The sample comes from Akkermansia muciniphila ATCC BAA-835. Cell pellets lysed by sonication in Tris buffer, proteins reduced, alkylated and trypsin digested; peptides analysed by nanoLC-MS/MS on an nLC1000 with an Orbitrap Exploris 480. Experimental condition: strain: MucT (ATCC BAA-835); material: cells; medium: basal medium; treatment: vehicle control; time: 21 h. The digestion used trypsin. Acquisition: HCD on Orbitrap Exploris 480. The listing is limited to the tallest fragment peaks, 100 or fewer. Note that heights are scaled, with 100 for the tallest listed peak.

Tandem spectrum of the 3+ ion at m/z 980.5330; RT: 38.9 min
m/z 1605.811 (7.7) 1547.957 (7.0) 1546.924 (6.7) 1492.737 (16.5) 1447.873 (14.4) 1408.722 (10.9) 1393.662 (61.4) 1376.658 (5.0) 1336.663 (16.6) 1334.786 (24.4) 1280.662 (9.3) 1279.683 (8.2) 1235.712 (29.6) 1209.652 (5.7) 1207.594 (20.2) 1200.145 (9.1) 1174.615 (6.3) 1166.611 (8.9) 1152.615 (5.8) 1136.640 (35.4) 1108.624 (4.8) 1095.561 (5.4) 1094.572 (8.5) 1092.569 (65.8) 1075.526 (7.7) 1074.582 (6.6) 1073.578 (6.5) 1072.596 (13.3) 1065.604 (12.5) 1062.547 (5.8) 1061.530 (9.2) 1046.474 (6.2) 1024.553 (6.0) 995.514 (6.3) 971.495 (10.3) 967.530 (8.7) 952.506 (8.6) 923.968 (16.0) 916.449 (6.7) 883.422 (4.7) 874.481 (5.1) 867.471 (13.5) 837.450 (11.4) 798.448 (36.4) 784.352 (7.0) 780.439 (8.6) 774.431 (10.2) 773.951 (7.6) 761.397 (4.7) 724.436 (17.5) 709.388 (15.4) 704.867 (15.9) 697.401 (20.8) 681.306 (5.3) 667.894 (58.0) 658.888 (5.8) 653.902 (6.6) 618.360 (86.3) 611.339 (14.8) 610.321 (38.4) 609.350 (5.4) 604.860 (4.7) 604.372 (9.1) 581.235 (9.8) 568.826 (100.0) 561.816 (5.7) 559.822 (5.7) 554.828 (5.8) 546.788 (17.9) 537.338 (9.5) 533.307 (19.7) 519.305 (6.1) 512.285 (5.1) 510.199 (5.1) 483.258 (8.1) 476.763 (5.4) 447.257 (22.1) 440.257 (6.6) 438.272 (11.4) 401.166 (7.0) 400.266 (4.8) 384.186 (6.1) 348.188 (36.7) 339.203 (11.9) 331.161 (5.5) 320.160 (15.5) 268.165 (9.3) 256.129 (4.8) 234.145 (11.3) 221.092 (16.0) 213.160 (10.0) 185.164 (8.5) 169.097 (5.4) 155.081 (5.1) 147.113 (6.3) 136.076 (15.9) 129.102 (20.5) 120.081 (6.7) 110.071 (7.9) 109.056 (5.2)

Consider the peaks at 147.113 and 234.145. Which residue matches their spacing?
The gap comes to 87.032. The residue that fits is serine (S), residue mass 87.032.

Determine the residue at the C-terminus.
Lysine (K).

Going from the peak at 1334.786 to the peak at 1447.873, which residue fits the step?
It works out to 113.087, which fits leucine or isoleucine (L/I) (residue mass 113.084).

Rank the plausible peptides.
LREQGITPGLAVVLVGEDPASQVYVNSK
Est. probability: 99%
Lower-ranked matches: none in contention

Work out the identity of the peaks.
129.102 = y(1)-H2O; 136.076 = Y immonium; 147.113 = y(1); 155.081 = internal-PG; 169.097 = internal-PA; 185.164 = internal-VL-CO; 213.160 = internal-VL; 234.145 = y(2); 256.129 = internal-TPG; 268.165 = internal-PGL; 331.161 = y(3)-NH3; 339.203 = internal-PGLA; 348.188 = y(3); 384.186 = internal-PASQ; 401.166 = internal-VGED; 438.272 = internal-PGLAV; 447.257 = y(4); 476.763 = b(9)^2; 483.258 = internal-PASQV; 533.307 = b(10)^2; 537.338 = internal-PGLAVV; 546.788 = y(10)^2; 559.822 = b(11)-H2O^2; 568.826 = b(11)^2; 609.350 = b(12)-H2O^2; 610.321 = y(5); 618.360 = b(12)^2; 658.888 = b(13)-H2O^2; 667.894 = b(13)^2; 697.401 = b(6); 709.388 = y(6); 724.436 = b(14)^2; 780.439 = b(7)-H2O; 798.448 = b(7); 837.450 = y(7); 995.514 = y(9); 1065.604 = b(10); 1092.569 = y(10); 1136.640 = b(11); 1207.594 = y(11); 1235.712 = b(12); 1334.786 = b(13); 1393.662 = y(13); 1447.873 = b(14); 1492.737 = y(14); 1546.924 = b(15); 1605.811 = y(15)

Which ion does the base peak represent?
Ion: b(11)^2. m/z: 568.826. Corresponds to the first 11 residues (LREQGITPGLA), charge 2+.

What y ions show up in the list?
y1, y2, y3, y4, y5, y6, y7, y9, y10, y11, y13, y14 and y15.